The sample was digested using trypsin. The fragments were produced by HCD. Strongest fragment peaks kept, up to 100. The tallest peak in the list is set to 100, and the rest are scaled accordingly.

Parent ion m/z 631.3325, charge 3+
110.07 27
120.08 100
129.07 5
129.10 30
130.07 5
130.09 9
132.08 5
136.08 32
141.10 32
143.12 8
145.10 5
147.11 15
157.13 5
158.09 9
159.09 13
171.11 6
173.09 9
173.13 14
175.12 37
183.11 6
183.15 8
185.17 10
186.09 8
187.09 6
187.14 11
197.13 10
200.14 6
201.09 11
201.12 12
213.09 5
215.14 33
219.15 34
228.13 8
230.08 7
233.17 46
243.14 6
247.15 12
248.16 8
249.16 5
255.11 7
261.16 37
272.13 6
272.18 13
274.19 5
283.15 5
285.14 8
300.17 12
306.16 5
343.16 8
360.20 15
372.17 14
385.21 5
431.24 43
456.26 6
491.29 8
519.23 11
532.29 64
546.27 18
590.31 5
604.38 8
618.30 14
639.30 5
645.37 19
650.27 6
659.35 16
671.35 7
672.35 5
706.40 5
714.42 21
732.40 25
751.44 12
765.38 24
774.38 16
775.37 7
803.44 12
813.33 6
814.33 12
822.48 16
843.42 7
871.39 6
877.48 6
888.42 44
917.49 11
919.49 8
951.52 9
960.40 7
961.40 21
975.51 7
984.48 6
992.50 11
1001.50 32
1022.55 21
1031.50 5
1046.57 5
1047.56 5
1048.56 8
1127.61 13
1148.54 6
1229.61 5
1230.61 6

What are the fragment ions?
110.07 → imm. H
120.08 → imm. F
136.08 → imm. Y
158.09 → y1-NH3
175.12 → y1
219.15 → a2
247.15 → b2
360.20 → y3
372.17 → int. YAH
431.24 → y4
519.23 → int. YAHF
532.29 → y5
590.31 → a5
618.30 → b5
645.37 → y6
672.35 → b12-NH3²⁺
732.40 → y7
765.38 → b6
803.44 → y8
917.49 → y9
975.51 → b8
1127.61 → y11
1229.61 → b11-H2O
1230.61 → b11-H2O 13C

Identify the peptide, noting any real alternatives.
FVYAHFPINASITAANR
How sure: confident
Other candidates: n/a

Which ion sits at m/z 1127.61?
The ion observed at m/z 1127.61 is y11. It represents the last 11 residues (PINASITAANR), charge 1+.

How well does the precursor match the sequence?
The calculated m/z equals 631.3320; accordingly, the error equals +0.8 ppm.

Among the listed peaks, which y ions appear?
y1, y3, y4, y5, y6, y7, y8, y9 and y11.

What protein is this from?
Large ribosomal subunit protein uL6 alpha-beta domain-containing protein (CFC21_106478, A0A9R1N9M4), residues 169 to 185 (other genes whose proteins hold it: 5).